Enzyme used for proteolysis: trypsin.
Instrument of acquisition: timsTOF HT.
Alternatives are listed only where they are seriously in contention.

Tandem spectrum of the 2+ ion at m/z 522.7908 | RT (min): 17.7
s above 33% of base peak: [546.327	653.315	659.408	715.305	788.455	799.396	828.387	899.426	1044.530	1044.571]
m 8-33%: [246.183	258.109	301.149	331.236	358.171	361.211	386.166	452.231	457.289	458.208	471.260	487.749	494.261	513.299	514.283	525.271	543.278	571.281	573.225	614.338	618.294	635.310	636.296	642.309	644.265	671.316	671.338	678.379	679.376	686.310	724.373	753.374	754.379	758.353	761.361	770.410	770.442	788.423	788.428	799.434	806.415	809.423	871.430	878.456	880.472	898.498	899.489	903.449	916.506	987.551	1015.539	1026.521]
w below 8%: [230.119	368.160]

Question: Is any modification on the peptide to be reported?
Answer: Modifications to report: none.

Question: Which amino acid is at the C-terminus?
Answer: It is lysine (K).

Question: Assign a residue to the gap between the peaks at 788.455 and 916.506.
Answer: Difference 128.051, in line with glutamine (Q) (residue mass 128.059).

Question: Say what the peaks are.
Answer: 246.183: y2; 361.211: y3; 546.327: y5; 659.408: y6; 788.455: y7; 916.506: y8; 987.551: y9; 386.166: b4; 799.396: b8; 770.442: y7-18; 898.498: y8-18; 899.489: y8-17; 368.160: b4-18; 358.171: a4; 514.283: precursor-17^2+; 1044.571: precursor; 301.149: GKD internal

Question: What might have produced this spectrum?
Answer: {"GAQEIGKDVK": "very strong, 99%"}

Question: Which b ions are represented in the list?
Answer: b4 and b8.

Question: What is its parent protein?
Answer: Uncharacterized protein (D1631_03695, A0A3M7TCW2), residues 94 to 103; the same sequence is also encoded elsewhere (other genes: 1).